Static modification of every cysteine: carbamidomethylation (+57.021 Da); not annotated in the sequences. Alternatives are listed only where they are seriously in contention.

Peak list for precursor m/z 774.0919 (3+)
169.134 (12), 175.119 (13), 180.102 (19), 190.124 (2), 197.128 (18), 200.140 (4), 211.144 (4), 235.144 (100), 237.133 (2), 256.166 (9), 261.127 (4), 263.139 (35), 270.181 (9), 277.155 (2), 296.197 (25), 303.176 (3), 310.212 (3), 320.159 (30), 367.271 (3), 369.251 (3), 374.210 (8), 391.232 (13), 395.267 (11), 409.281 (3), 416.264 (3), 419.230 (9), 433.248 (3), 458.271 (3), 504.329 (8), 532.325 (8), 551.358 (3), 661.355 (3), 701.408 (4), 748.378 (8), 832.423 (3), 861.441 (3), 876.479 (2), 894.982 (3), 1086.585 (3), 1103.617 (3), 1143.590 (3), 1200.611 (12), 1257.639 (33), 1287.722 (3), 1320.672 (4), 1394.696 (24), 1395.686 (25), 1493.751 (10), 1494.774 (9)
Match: YVGVLPVVVHGGGPQISNMLQR - near certain, 99%
Mods: none; Formula: C104H170N30O28S; Mass error: +0.7 ppm; Bonds covered: 15 of 21; Precursor neutral mass: 2319.254 Da; Order not shown by the fragments: Y1-V2, P6-V8, P14-I16, N18-M19
Fragment matches: 169.134 -> PV-CO internal, 175.119 -> y1, 197.128 -> PV internal, 211.144 -> LP internal, 235.144 -> a2, 237.133 -> VH internal, 256.166 -> VGV internal, 263.139 -> b2, 270.181 -> GVL internal, 296.197 -> PVV internal, 303.176 -> y2, 310.212 -> VLP internal, 320.159 -> b3, 369.251 -> VGVL internal, 391.232 -> a4, 395.267 -> PVVV internal, 409.281 -> VLPV internal, 416.264 -> y3, 419.230 -> b4, 532.325 -> b10 2+, 661.355 -> y5, 748.378 -> y6, 894.982 -> y17 2+, 1086.585 -> y9, 1143.590 -> y10, 1200.611 -> y11, 1257.639 -> y12, 1394.696 -> y13, 1493.751 -> y14

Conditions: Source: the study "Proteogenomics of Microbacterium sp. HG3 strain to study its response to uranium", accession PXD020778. Derived from Microbacterium sp. Sample details: strain: HG3. The digestion used trypsin. Instrument = Q Exactive HF.